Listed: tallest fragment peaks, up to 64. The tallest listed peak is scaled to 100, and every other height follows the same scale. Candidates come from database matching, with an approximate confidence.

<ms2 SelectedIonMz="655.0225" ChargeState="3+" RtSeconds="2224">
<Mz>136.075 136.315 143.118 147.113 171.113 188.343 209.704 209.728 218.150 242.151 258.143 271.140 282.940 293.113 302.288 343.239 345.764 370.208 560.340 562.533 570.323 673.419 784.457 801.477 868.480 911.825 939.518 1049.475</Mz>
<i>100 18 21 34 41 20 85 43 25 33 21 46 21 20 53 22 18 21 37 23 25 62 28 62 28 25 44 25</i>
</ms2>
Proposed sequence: IGSIYEGTNNIQLQTIAK
Posterior probability: 0.90
Also possible: none
Modified residues: none
Calculated monoisotopic mass: 1962.0422 Da
Explained intensity: 53%
Bonds covered: 8 of 17
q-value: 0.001
Observed mass: 1962.046 Da
Residues whose order the peaks leave open: I1-G2, I4-N10, Q14-I16
Fragment annotation: 147.11 y1, 218.15 y2, 560.34 y5, 673.42 y6, 801.48 y7, 171.11 b2, 258.14 b3, 1049.48 b10, 784.46 y7-NH3, 143.12 a2, 242.15 internal IQ, 293.11 internal YE, 370.21 internal QLQ, 136.08 Y immonium

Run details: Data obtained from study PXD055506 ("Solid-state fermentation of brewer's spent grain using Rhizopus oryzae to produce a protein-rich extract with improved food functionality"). The study's record names Hordeum vulgare and Rhizopus arrhizus. Brewer's spent grain, a brewing side stream, was fermented in solid state with the edible fungus Rhizopus oryzae to make a protein-rich extract for food use. Proteomics characterised the protein composition of raw and fermented spent grain and of protein extracts made from fermented and non-fermented grain, including different fermentation times. Experimental condition: treatment: solid-state fermentation with Rhizopus oryzae; material: brewer's spent grain. Digestion: trypsin. Acquisition details: instrument Q Exactive HF, fragmentation HCD.